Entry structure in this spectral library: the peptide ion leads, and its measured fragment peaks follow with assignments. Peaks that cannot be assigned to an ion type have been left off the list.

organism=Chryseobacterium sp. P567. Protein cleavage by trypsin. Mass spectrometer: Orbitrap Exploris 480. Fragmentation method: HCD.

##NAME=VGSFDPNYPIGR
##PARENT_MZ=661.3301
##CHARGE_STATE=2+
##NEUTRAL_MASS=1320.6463
117.066 | 1% <internal-GS-28>; 120.081 | 17% <Imm-F>; 145.061 | 4% <internal-GS>; 157.097 | 14% <b2>
158.092 | 1% <y1-17>; 175.119 | 4% <y1>; 183.149 | 3% <internal-PI-28>; 184.108 | 1% <internal-PN-28>
207.113 | 12% <internal-SF-28>; 211.144 | 2% <internal-PI>; 212.103 | 10% <internal-PN>; 217.097 | 1% <internal-SF-18>
226.118 | 5% <b3-18>; 232.140 | 5% <y2>; 235.107 | 5% <internal-SF>; 244.129 | 9% <b3>
263.102 | 7% <internal-FD>; 327.130 | 1% <internal-DPN>; 332.123 | 1% <internal-SFD-18>; 345.224 | 2% <y3>
350.134 | 5% <internal-SFD>; 373.187 | 1% <b4-18>; 375.166 | 6% <internal-PNY>; 400.209 | 2% <y7-17^2>
407.156 | 6% <internal-GSFD>; 408.722 | 7% <y7^2>; 424.267 | 1% <y4-18>; 425.250 | 6% <y4-17>
442.277 | 28% <y4>; 488.213 | 2% <b5-18>; 506.224 | 2% <b5>; 588.312 | 2% <y5-17>
605.340 | 11% <y5>; 702.356 | 2% <y6-17>; 719.383 | 9% <y6>; 799.408 | 5% <y7-17>
816.434 | 100% <y7>; 914.436 | 1% <y8-17>; 931.462 | 10% <y8>; 1078.530 | 3% <y9>
1165.562 | 2% <y10>; 1222.583 | 6% <y11>
END
Reliability: very high

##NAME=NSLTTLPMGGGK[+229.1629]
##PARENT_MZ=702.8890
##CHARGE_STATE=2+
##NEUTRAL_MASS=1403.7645
174.087 | 2% <a2>; 184.071 | 1% <b2-18>; 197.129 | 1% <internal-LT-18>; 201.123 | 1% <internal-SL>
202.082 | 8% <b2>; 215.139 | 2% <internal-LT>; 230.170 | 10% <cleaved tag>; 284.161 | 2% <internal-SLT-18>
287.171 | 2% <a3>; 297.155 | 7% <b3-18>; 298.141 | 2% <b3-17>; 302.170 | 1% <internal-SLT>
315.166 | 13% <b3>; 376.276 | 5% <y1>; 388.220 | 6% <y6^2>; 398.203 | 5% <b4-18>
416.214 | 3% <b4>; 433.297 | 3% <y2>; 490.319 | 5% <y3>; 499.251 | 5% <b5-18>
517.261 | 1% <b5>; 547.340 | 16% <y4>; 612.334 | 2% <b6-18>; 678.380 | 8% <y5>
775.432 | 100% <y6>; 888.515 | 8% <y7>; 989.564 | 6% <y8>; 1090.612 | 4% <y9>
END
Reliability: very high

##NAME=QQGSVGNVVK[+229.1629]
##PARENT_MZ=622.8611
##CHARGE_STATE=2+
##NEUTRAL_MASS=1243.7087
145.060 | 5% <internal-GS>; 230.170 | 30% <cleaved tag>; 239.114 | 20% <b2-18>; 240.098 | 36% <b2-17>
257.124 | 12% <b2>; 271.140 | 7% <internal-VGN>; 296.135 | 5% <b3-18>; 297.119 | 15% <b3-17>
376.276 | 75% <y1>; 383.167 | 11% <b4-18>; 384.151 | 15% <b4-17>; 475.344 | 83% <y2>
574.412 | 35% <y3>; 613.853 | 42% <parent-18^2>; 653.298 | 4% <b7-18>; 671.428 | 4% <y4-17>
688.455 | 24% <y4>; 728.447 | 10% <y5-17>; 745.476 | 100% <y5>; 753.358 | 3% <b8-17>
844.546 | 23% <y6>; 931.576 | 12% <y7>; 988.598 | 39% <y8>
END
Reliability: very high